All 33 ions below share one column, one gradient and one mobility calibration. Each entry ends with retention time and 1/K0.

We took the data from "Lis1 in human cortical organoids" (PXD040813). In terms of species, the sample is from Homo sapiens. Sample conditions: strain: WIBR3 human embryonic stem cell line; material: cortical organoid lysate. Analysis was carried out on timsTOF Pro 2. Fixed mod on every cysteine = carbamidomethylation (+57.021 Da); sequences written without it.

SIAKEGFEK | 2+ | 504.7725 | 8.7 min | 0.807
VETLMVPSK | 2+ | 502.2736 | 31.1 min | 0.784
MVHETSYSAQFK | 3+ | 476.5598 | 20.4 min | 0.776
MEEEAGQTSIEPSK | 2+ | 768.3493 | 20.1 min | 0.956
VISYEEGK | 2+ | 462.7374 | 11.8 min | 0.778
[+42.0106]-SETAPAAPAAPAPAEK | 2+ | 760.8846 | 33.4 min | 1.016
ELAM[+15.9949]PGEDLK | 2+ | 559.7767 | 24.4 min | 0.841
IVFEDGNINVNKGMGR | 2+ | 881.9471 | 42.6 min | 1.095
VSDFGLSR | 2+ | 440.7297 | 27.5 min | 0.767
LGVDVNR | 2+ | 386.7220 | 17.5 min | 0.700
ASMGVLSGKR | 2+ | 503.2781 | 11.1 min | 0.844
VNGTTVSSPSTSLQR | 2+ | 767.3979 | 23.6 min | 0.974
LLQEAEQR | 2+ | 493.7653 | 12.5 min | 0.796
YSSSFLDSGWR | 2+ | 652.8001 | 51.5 min | 0.907
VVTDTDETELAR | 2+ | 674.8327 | 26.0 min | 0.930
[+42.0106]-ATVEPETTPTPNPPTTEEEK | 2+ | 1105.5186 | 44.5 min | 1.163
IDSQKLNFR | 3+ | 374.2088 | 20.6 min | 0.678
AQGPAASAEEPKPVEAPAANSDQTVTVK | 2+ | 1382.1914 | 33.9 min | 1.300
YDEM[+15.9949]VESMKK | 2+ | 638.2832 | 10.8 min | 0.877
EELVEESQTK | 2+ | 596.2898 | 14.0 min | 0.870
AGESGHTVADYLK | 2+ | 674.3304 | 26.7 min | 0.980
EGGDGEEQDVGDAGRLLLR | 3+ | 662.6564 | 48.8 min | 0.887
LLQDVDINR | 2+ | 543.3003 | 35.6 min | 0.835
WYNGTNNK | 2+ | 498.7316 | 8.2 min | 0.794
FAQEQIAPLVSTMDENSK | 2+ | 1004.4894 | 57.8 min | 1.117
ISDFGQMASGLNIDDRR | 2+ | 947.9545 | 51.8 min | 1.122
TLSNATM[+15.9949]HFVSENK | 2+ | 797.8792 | 21.9 min | 1.014
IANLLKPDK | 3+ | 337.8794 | 20.5 min | 0.700
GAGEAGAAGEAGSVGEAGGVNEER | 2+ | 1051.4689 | 25.8 min | 1.092
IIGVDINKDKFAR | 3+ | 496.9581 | 36.4 min | 0.804
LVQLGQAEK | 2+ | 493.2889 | 19.3 min | 0.806
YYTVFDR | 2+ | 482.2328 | 35.8 min | 0.798
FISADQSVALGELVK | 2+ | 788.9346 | 61.8 min | 1.038